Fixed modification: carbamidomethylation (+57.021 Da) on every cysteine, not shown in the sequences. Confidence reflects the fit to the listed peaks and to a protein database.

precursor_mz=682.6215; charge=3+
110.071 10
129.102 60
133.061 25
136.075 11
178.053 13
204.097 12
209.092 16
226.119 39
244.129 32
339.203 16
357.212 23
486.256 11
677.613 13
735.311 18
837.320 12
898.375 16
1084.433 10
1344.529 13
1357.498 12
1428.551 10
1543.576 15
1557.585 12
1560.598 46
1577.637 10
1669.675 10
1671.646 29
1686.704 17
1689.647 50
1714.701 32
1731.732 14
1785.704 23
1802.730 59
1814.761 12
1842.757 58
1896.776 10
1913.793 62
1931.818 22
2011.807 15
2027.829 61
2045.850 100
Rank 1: DKLESEMEDAYHEHQAN - 99%
Mods: none; Monoisotopic mass: 2044.8432 Da; Bond coverage: 11 of 16; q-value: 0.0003; Species: Homo sapiens; Observed mass: 2044.843 Da
Explained peaks:
- 2045.850: precursor+
- 1913.793: b16+
- 1802.730: y15+
- 1842.757: b15+
- 1689.647: y14+
- 1560.598: y13+
- 226.119: b2-H2O+
- 244.129: b2+
- 1714.701: b14+
- 1671.646: y14-H2O+
- 133.061: y1+
- 1785.704: y15-NH3+
- 357.212: b3+
- 735.311: y6+
- 1686.704: a14+
- 898.375: y7+
- 339.203: b3-H2O+
- 1543.576: y13-NH3+
- 1344.529: y11+
- 1814.761: a15+
- 204.097: y2+
- 486.256: b4+
- 136.075: immonium Y
- 1084.433: y9+
- 110.071: immonium H
- 1896.776: b16-NH3+
- 1577.637: b13+

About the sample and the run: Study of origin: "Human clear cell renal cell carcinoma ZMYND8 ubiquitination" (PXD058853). Sample from Homo sapiens. Sample conditions: strain: HEK293T; material: cell lysate immunoprecipitate; genotype: overexpression of tagged ZMYND8, ubiquitin and SPOP. Digestion was done with trypsin. The spectra were recorded on LTQ Orbitrap Elite. Processing: isotope clusters collapsed and converted to charge 1; other peaks left as measured.